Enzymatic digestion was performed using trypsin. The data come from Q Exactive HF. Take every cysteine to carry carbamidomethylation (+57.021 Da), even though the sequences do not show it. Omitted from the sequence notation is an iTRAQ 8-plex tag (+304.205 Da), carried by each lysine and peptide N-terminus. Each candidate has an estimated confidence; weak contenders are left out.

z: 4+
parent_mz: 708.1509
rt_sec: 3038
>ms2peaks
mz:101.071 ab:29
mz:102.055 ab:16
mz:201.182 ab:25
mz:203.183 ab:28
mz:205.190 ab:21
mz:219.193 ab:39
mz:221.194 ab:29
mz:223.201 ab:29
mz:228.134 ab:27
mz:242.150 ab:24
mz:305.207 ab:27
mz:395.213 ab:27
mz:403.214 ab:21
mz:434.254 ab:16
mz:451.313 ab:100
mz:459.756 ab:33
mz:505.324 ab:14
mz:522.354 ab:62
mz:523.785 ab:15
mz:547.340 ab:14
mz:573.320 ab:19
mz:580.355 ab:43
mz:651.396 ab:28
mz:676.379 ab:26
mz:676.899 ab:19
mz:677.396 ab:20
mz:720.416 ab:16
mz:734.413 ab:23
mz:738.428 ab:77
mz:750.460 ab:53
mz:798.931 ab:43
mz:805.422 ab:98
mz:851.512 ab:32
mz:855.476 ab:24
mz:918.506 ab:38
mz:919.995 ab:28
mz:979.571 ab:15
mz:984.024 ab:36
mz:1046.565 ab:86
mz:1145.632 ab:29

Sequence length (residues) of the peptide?
Residues: 17.

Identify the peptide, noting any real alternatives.
SLSQEAKDEIEQLGLEK
Match confidence: almost certain, 99%

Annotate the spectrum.
y1 451.31, y4 750.46, y2 580.36, b9^2+ 798.93, b12^2+ 984.02, Q immonium 101.07, b11^2+ 920.00, b10^2+ 855.48, b8^2+ 734.41, b7^2+ iso1 677.40, b7^2+ 676.90, b4 720.42, E immonium 102.06, b2 505.32

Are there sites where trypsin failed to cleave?
The enzyme failed to cut after K7, giving a count of 1.

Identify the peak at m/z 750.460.
m/z 750.460 represents y4, namely the last 4 residues (GLEK), charge 1+.

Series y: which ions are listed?
y1, y2 and y4.

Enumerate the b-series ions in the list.
b2, b4, b7, b8, b9, b10, b11 and b12.